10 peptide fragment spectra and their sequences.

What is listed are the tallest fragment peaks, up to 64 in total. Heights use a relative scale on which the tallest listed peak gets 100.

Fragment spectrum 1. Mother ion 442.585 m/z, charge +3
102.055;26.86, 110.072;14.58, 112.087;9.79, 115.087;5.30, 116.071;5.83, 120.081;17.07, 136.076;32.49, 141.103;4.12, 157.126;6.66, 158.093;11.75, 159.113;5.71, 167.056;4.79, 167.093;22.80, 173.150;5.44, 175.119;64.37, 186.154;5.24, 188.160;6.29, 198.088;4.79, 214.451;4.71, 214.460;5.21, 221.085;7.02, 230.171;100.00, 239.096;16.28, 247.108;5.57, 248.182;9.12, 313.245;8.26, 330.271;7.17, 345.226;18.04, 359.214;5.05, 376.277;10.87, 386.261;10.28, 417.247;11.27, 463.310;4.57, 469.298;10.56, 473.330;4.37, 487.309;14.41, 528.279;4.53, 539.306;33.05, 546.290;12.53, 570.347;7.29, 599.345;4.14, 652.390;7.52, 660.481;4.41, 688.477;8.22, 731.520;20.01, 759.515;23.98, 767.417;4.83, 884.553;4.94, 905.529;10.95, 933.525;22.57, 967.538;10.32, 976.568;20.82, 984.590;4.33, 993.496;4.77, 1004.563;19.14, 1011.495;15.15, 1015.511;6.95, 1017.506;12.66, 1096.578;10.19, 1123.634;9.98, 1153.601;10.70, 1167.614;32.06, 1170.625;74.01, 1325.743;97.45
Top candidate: [+229.1629]-EC[+57.0215]GK[+229.1629]AFR [fairly confident, 90%]
Mods: a TMT 6/10/11-plex tag on the N-terminus, carbamidomethylation on C2 and a TMT 6/10/11-plex tag on K4
Theoretical neutral mass: 1324.7327 Da
Stretches of unproven order: C2-K4
Matched peaks: {"102.055": "imm(E)", "112.087": "imm(R-NH3)", "120.081": "imm(F)", "158.093": "y1-NH3+", "175.119": "y1+", "230.171": "intact tag", "359.214": "b1+", "905.529": "a4+", "933.525": "b4+", "967.538": "y6+", "976.568": "a5+", "1004.563": "b5+", "1325.743": "parent+"}

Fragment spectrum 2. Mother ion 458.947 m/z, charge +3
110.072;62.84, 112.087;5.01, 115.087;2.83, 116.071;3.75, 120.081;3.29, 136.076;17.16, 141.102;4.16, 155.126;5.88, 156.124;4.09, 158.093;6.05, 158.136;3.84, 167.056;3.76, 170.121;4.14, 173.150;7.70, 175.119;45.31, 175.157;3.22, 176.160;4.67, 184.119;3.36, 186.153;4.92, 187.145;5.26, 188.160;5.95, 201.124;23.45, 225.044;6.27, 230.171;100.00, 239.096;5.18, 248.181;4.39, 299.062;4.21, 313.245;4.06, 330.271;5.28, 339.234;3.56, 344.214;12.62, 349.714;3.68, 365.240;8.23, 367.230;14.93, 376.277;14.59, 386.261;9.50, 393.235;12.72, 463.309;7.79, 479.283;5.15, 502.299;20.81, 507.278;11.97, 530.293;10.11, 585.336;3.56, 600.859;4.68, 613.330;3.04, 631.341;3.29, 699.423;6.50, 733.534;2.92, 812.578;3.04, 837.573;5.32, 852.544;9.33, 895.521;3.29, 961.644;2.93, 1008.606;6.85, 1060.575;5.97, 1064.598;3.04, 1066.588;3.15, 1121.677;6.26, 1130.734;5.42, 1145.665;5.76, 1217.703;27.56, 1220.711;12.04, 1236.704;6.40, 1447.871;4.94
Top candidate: [+229.1629]-HLK[+229.1629]TFDR [fairly confident, 90%]
Mods: a TMT 6/10/11-plex tag on the N-terminus and a TMT 6/10/11-plex tag on K3
Theoretical neutral mass: 1373.8185 Da
Organism: Homo sapiens
Stretches of unproven order: T4-D6
Matched peaks: {"110.072": "imm(H)", "112.087": "imm(R-NH3)", "120.081": "imm(F)", "158.093": "y1-NH3+", "175.119": "y1+", "184.119": "b1++", "230.171": "intact tag", "339.234": "a1+", "367.230": "b1+", "600.859": "b6++", "837.573": "b3+", "895.521": "y5+", "1008.606": "y6+"}

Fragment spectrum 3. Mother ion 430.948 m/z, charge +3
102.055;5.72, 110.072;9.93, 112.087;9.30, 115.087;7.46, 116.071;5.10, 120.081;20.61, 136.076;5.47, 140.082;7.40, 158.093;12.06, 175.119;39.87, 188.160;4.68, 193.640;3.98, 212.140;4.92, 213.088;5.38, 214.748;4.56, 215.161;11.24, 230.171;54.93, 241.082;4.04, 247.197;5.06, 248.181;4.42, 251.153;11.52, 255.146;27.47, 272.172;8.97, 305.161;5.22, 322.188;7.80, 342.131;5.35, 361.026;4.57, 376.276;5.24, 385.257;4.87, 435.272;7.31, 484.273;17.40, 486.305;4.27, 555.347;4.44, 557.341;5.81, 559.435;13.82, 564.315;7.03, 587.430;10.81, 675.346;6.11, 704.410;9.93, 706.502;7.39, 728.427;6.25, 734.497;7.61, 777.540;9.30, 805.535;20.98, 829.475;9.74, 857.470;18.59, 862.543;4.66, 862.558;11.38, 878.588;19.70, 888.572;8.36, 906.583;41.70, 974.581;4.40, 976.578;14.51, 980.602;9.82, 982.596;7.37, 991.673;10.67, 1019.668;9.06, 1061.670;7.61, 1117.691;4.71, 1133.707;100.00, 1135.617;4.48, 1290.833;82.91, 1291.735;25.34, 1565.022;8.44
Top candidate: [+229.1629]-K[+229.1629]FATLPR [confident, 99%]
Mods: a TMT 6/10/11-plex tag on the N-terminus and a TMT 6/10/11-plex tag on K1
Theoretical neutral mass: 1289.8225 Da
Stretches of unproven order: none
Matched peaks: {"112.087": "imm(R-NH3)", "120.081": "imm(F)", "158.093": "y1-NH3+", "175.119": "y1+", "230.171": "intact tag", "255.146": "y2-NH3+", "272.172": "y2+", "385.257": "y3+", "486.305": "y4+", "557.341": "y5+", "559.435": "a1+", "587.430": "b1+", "704.410": "y6+", "706.502": "a2+", "734.497": "b2+", "777.540": "a3+", "805.535": "b3+", "878.588": "a4+", "888.572": "b4-H2O+", "906.583": "b4+", "991.673": "a5+", "1019.668": "b5+", "1290.833": "parent+"}

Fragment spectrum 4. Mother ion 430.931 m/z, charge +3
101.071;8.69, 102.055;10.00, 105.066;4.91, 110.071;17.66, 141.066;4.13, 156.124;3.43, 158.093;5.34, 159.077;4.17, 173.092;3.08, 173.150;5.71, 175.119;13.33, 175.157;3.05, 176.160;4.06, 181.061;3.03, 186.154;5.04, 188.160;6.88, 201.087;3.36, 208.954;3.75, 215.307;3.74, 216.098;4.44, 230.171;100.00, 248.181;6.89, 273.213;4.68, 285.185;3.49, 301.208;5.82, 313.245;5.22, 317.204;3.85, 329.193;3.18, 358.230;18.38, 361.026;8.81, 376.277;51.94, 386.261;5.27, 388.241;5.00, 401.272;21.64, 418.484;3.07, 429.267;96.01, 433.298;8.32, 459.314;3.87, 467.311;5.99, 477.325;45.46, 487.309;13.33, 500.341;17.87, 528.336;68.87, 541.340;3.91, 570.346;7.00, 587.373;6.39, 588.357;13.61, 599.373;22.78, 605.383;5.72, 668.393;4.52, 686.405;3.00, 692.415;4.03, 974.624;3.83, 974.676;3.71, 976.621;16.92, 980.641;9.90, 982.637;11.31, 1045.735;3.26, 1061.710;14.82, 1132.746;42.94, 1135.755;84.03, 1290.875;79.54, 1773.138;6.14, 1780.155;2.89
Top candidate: [+229.1629]-AGAVASQTK[+229.1629] [confident, 99%]
Mods: a TMT 6/10/11-plex tag on the N-terminus and a TMT 6/10/11-plex tag on K9
Theoretical neutral mass: 1289.7709 Da
Organism: Homo sapiens
Stretches of unproven order: none
Matched peaks: {"101.071": "imm(Q)", "230.171": "intact tag", "273.213": "a1+", "301.208": "b1+", "358.230": "b2+", "376.277": "y1+", "401.272": "a3+", "429.267": "b3+", "459.314": "y2-H2O+", "477.325": "y2+", "500.341": "a4+", "528.336": "b4+", "587.373": "y3-H2O+", "588.357": "y3-NH3+", "599.373": "b5+", "605.383": "y3+", "668.393": "b6-H2O+", "686.405": "b6+", "692.415": "y4+"}

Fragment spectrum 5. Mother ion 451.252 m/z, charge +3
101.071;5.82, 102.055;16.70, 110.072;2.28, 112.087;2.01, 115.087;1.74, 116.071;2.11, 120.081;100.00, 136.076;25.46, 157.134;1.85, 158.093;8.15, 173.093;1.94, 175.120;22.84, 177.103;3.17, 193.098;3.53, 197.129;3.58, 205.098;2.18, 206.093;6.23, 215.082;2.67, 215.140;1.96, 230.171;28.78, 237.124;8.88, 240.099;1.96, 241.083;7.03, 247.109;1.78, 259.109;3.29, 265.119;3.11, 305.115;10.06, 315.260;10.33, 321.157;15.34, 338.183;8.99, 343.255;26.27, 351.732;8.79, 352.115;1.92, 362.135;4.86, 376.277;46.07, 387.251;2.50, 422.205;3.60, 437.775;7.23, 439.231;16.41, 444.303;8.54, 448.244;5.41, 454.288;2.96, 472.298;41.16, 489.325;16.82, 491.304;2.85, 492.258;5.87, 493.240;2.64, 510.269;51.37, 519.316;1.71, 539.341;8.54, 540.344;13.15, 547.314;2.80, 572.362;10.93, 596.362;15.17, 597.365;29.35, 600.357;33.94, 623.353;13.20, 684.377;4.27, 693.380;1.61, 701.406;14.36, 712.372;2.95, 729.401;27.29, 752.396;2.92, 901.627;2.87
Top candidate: [+229.1629]-LEQEIATYR [confident, 99%]
Mods: a TMT 6/10/11-plex tag on the N-terminus
Theoretical neutral mass: 1350.7346 Da
Stretches of unproven order: none
Matched peaks: {"101.071": "imm(Q)", "102.055": "imm(E)", "112.087": "imm(R-NH3)", "136.076": "imm(Y)", "158.093": "y1-NH3+", "173.093": "internal-AT", "175.120": "y1+", "230.171": "intact tag", "237.124": "internal-TY-CO", "247.109": "internal-TY-H2O", "265.119": "internal-TY", "315.260": "a1+", "321.157": "y2-NH3+", "338.183": "y2+", "343.255": "b1+", "422.205": "y3-NH3+", "439.231": "y3+", "444.303": "a2+", "454.288": "b2-H2O+", "472.298": "b2+", "492.258": "y4-H2O+", "493.240": "y4-NH3+", "510.269": "y4+", "572.362": "a3+", "600.357": "b3+", "623.353": "y5+", "701.406": "a4+", "712.372": "b4-NH3+", "729.401": "b4+", "752.396": "y6+"}

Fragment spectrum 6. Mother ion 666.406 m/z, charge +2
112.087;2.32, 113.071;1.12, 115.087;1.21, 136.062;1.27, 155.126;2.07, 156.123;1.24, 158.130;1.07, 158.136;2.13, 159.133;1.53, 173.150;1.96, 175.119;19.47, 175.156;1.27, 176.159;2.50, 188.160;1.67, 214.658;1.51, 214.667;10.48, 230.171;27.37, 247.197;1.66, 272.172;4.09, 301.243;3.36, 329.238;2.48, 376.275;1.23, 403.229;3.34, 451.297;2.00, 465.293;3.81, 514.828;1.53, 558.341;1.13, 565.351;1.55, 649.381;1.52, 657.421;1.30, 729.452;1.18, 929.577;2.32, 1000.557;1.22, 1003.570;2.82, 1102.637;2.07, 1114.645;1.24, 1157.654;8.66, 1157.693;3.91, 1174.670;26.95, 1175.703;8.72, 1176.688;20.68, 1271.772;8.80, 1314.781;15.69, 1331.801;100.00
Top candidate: [+229.1629]-VNK[+229.1629]EVER [fairly confident, 90%]
Mods: a TMT 6/10/11-plex tag on the N-terminus and a TMT 6/10/11-plex tag on K3
Theoretical neutral mass: 1330.7974 Da
Organism: Homo sapiens
Stretches of unproven order: N2-E4
Matched peaks: {"112.087": "imm(R-NH3)", "175.119": "y1+", "230.171": "intact tag", "301.243": "a1+", "329.238": "b1+", "403.229": "y3+", "465.293": "b4++", "514.828": "b5++", "929.577": "b4+", "1003.570": "y6+", "1157.693": "b6+", "1331.801": "parent+"}

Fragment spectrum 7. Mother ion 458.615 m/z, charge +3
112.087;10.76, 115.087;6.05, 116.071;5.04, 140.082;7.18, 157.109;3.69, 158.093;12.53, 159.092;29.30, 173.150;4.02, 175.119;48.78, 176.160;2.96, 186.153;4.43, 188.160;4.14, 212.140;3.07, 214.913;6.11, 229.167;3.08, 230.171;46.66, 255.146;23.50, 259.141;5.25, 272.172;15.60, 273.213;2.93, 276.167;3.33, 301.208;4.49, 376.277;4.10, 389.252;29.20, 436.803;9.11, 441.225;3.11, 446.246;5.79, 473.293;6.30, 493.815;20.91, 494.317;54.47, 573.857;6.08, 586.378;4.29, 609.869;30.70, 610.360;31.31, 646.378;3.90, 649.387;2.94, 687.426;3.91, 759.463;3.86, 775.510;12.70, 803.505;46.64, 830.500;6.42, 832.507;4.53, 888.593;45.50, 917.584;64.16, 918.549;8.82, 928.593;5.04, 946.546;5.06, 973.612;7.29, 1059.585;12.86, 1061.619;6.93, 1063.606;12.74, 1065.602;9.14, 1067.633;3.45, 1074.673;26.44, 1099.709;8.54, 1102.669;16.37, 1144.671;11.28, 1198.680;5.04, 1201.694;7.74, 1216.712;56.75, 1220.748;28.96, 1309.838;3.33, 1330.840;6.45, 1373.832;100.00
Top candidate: [+229.1629]-SEK[+229.1629]IWPR [fairly confident, 95%]
Mods: a TMT 6/10/11-plex tag on the N-terminus and a TMT 6/10/11-plex tag on K3
Theoretical neutral mass: 1372.8233 Da
Organism: Homo sapiens
Stretches of unproven order: S1-E2, I4-W5
Matched peaks: {"112.087": "imm(R-NH3)", "157.109": "y1-H2O+", "158.093": "y1-NH3+", "159.092": "imm(W)", "175.119": "y1+", "230.171": "intact tag", "255.146": "y2-NH3+", "272.172": "y2+", "441.225": "y3-NH3+", "446.246": "b2+", "775.510": "a3+", "803.505": "b3+", "928.593": "y5+", "1074.673": "a5+", "1102.669": "b5+", "1373.832": "parent+"}

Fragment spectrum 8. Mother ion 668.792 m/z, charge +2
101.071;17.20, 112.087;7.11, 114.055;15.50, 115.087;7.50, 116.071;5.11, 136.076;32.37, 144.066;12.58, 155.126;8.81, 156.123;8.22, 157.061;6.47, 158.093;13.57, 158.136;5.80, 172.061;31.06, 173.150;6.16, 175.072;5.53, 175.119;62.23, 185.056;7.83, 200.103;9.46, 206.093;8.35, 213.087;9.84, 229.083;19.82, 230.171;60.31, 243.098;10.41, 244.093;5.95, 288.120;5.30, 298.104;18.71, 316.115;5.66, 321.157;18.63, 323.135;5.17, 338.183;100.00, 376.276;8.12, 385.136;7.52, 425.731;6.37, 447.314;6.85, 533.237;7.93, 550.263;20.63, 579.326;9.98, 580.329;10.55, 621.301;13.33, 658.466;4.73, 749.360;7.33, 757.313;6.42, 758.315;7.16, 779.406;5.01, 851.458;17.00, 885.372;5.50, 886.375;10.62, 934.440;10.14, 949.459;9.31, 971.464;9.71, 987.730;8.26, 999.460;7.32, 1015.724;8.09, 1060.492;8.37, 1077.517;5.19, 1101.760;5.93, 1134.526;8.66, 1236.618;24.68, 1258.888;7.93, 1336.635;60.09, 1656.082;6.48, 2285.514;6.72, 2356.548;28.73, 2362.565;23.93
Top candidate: [+42.0106]-ADSSGQQAPDYR [confident, 99%]
Mods: acetylation on the N-terminus
Theoretical neutral mass: 1335.5691 Da
Organism: Homo sapiens
Stretches of unproven order: G5-Q6, P9-D10
Matched peaks: {"101.071": "imm(Q)", "112.087": "imm(R-NH3)", "114.055": "b1+", "136.076": "imm(Y)", "158.093": "y1-NH3+", "175.119": "y1+", "229.083": "b2+", "288.120": "a3+", "298.104": "b3-H2O+", "316.115": "b3+", "321.157": "y2-NH3+", "338.183": "y2+", "385.136": "b4-H2O+", "533.237": "y4-NH3+", "550.263": "y4+", "621.301": "y5+", "749.360": "y6+", "934.440": "y8+"}

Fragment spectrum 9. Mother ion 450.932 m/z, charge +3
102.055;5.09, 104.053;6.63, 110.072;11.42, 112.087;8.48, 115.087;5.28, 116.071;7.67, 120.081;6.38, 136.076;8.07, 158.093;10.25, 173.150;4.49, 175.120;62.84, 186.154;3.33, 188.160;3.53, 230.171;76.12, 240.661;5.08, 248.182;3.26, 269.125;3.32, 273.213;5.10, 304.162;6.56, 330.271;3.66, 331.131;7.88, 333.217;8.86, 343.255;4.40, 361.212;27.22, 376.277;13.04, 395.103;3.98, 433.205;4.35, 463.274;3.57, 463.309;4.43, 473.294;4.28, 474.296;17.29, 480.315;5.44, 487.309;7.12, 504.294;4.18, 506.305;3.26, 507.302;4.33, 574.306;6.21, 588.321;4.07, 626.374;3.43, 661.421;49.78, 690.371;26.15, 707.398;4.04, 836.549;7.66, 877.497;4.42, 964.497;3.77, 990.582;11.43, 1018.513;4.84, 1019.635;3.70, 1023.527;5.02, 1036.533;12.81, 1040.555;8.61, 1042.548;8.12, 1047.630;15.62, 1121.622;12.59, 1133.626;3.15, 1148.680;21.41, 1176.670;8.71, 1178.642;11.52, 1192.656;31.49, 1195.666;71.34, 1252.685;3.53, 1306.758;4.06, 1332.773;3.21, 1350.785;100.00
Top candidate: [+229.1629]-MLTDK[+229.1629]ER [fairly confident, 95%]
Mods: a TMT 6/10/11-plex tag on the N-terminus and a TMT 6/10/11-plex tag on K5
Theoretical neutral mass: 1349.7743 Da
Organism: Homo sapiens
Stretches of unproven order: T3-D4
Matched peaks: {"102.055": "imm(E)", "104.053": "imm(M)", "112.087": "imm(R-NH3)", "158.093": "y1-NH3+", "175.120": "y1+", "230.171": "intact tag", "304.162": "y2+", "333.217": "a1+", "361.212": "b1+", "474.296": "b2+", "661.421": "y3+", "690.371": "b4+", "877.497": "y5+", "990.582": "y6+", "1019.635": "a5+", "1047.630": "b5+", "1148.680": "a6+", "1176.670": "b6+", "1350.785": "parent+"}

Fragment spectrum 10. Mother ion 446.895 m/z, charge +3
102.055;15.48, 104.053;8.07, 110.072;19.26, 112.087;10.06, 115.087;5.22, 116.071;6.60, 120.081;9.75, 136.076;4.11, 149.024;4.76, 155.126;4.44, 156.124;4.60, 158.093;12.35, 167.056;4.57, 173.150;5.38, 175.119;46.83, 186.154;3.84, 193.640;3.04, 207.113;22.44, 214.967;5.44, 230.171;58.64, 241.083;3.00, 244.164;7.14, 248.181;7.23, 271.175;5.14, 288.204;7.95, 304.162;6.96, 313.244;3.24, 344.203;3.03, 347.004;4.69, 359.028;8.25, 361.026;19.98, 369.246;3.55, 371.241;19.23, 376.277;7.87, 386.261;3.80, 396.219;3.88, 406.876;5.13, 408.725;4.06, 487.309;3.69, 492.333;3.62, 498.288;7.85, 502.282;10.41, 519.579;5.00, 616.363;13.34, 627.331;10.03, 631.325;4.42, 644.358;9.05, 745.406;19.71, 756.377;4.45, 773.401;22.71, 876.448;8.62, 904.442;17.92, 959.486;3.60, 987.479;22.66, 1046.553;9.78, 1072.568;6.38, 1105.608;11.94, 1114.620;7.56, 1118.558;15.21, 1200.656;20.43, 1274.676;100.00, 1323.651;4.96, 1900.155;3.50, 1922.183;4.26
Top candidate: [+229.1629]-REEEMM[+15.9949]IR [fairly confident, 85%]; else [+229.1629]-REEEM[+15.9949]MIR [doubtful, 10%]
The fragments leave the site open.
Mods: a TMT 6/10/11-plex tag on the N-terminus and oxidation on M6
Theoretical neutral mass: 1337.6634 Da
Organism: Homo sapiens
Stretches of unproven order: none
Matched peaks for the first candidate: {"102.055": "imm(E)", "104.053": "imm(M)", "112.087": "imm(R-NH3)", "158.093": "y1-NH3+", "175.119": "y1+", "193.640": "b1++", "230.171": "intact tag", "271.175": "y2-NH3+", "288.204": "y2+", "371.241": "y3-CH4SO+", "498.288": "b2-NH3+", "502.282": "y4-CH4SO+", "616.363": "a3+", "627.331": "b3-NH3+", "631.325": "y5-CH4SO+", "644.358": "b3+", "745.406": "a4+", "756.377": "b4-NH3+", "773.401": "b4+", "876.448": "a5+", "904.442": "b5+", "987.479": "b6-CH4SO+"}

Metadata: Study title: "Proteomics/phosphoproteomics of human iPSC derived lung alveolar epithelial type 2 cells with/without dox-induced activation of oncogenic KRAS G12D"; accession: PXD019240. The sample originates from Homo sapiens. Human iPSC-derived alveolar epithelial type 2 cells (iAEC2s) engineered with a doxycycline-inducible oncogenic KRAS G12D cassette were used to model the earliest events of lung adenocarcinoma initiation. Dox-exposed and vehicle-exposed cells were compared by TMT-labelled deep proteomics and phosphoproteomics; all eight samples were pooled in one TMT set, so every run holds both conditions. Digestion was done with trypsin. Which instrument? Q Exactive HF-X. Peaks come from MaxQuant's processed lists, in which most multiply charged fragments are given as 1+.